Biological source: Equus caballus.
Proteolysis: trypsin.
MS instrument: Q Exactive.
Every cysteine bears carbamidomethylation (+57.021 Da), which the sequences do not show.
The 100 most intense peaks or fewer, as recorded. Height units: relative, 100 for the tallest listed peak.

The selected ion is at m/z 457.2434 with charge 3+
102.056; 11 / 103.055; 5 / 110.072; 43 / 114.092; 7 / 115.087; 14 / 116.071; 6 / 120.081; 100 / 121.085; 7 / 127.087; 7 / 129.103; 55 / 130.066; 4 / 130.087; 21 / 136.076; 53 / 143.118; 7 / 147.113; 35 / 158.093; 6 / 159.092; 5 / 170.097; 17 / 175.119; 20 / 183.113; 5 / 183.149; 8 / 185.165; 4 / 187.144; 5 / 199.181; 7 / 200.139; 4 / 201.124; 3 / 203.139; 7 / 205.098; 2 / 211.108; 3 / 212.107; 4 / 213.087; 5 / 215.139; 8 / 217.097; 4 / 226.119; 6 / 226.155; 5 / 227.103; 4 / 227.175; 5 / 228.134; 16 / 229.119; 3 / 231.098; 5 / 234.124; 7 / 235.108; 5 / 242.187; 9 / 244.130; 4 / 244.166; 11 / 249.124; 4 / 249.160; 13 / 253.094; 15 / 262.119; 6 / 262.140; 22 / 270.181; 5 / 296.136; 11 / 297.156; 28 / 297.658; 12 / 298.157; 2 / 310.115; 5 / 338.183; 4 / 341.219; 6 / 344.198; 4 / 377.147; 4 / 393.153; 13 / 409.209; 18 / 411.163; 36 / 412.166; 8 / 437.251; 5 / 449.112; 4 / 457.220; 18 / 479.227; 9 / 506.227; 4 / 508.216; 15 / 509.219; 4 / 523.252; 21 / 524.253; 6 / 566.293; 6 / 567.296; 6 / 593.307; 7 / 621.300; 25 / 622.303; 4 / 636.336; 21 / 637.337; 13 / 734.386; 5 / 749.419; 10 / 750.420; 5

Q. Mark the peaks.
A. imm. H at 110.072, imm. F at 120.081, imm. F isotope at 121.085, y1-H2O at 129.103, y1-NH3 at 130.087, y1 at 147.113, int II-CO at 199.181, int LN-CO at 200.139, int DP at 213.087, int II at 227.175, int LN at 228.134, int NF-CO at 234.124, y2-H2O at 244.130, int HD at 253.094, int NF at 262.119, y2 at 262.140, b3 at 296.136, int GHD at 310.115, int ILN at 341.219, int NFD at 377.147, b4-H2O at 393.153, y3 at 409.209, b4 at 411.163, b4 isotope at 412.166, y4-NH3 at 506.227, b5 at 508.216, b5 isotope at 509.219, y4 at 523.252, y4 isotope at 524.253, a6 at 593.307, b6 at 621.300, b6 isotope at 622.303, y5 at 636.336, y5 isotope at 637.337, b7 at 734.386, y6 at 749.419, y6 isotope at 750.420

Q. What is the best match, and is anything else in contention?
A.
1. TGHDPIILNFDK: firm, 99%

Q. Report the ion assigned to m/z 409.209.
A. Ion: y3. m/z: 409.209. Corresponds to the last 3 residues (FDK), charge 1+.